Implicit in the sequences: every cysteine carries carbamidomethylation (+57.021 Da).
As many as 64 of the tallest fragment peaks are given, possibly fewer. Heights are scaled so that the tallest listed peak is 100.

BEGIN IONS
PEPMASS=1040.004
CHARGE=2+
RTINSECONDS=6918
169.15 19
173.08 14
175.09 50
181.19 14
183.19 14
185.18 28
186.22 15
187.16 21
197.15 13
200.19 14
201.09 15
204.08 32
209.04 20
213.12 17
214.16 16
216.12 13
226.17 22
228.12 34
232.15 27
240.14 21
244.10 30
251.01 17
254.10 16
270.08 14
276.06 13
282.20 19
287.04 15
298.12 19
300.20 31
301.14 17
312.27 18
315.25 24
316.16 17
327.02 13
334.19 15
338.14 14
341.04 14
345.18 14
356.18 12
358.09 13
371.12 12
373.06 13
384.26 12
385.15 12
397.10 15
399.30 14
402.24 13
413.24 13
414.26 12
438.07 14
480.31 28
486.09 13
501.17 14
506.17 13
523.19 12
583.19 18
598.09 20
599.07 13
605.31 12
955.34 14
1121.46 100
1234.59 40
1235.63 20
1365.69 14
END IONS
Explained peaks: 175.09 [y1]; 185.18 [a2]; 213.12 [b2]; 345.18 [a3]; 373.06 [b3]; 480.31 [y4]; 1121.46 [y10]; 1234.59 [y11]; 1235.63 [y11 M+1]
Top hit: LVCATNADLPAMVNEGTFR, 90%
Theoretical neutral mass: 2077.9925 Da | Explained intensity: 25% | Backbone bonds with an ion: 6 of 18 | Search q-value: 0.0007 | Protein: Psp operon transcriptional activator (pspF, P37344) | Taxon: Escherichia coli | Neutral mass: 2077.993 Da

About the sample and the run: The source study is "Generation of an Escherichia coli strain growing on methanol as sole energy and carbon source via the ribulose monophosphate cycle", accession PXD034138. Source species: Escherichia coli. Sample conditions: material: cells. Protein digestion was performed with trypsin. Spectra from Orbitrap Fusion Lumos. Fragment masses are of low resolution, good to about 0.5 m/z.